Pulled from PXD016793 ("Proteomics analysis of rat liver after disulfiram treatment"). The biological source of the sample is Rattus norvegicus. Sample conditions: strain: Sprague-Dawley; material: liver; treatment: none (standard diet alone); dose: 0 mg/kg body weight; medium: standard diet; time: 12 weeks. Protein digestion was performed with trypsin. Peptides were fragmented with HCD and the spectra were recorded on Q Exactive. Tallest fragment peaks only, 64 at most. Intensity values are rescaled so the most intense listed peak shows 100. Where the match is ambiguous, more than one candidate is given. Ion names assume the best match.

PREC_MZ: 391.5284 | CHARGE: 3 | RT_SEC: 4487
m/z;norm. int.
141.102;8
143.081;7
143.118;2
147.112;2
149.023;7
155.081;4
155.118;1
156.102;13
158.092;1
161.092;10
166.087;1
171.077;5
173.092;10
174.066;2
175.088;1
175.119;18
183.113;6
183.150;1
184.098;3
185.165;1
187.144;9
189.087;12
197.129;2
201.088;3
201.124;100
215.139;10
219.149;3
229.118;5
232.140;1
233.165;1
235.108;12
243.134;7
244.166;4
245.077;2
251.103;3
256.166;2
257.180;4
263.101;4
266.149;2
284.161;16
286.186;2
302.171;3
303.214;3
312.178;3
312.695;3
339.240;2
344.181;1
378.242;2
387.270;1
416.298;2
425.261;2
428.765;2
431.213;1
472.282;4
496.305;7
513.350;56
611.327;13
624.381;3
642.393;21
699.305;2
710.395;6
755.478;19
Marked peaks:
- y1+ +R, 175.119
- y2+ +H, 312.178
- y3+ +L, 425.261
- y4+ +A, 496.305
- y5+ +D, 611.327
- y6+ +V, 710.395
- b2+ +AE, 201.088
- y1-NH3+, 158.092
- a2+, 173.092
Candidates:
1. AEDFVDALHR, high
PTMs: none
Molecular formula: C51H77N15O17
Error: +1.0 ppm
Intensity explained: 14%
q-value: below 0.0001
From protein: Far upstream element binding protein 3 (Fubp3, G3V829)
Organism: Rattus norvegicus
Measured neutral mass: 1171.563 Da
Order taken from the database: A1-E2, D3-F4
Likely co-fragmented peptide: DISTLEPLKR, charge 3, m/z 391.23; its peaks: b2+ 229.118, y2+ 303.214, y3+ 416.298, y4+ 513.350, y5+ 642.393, y6+ 755.478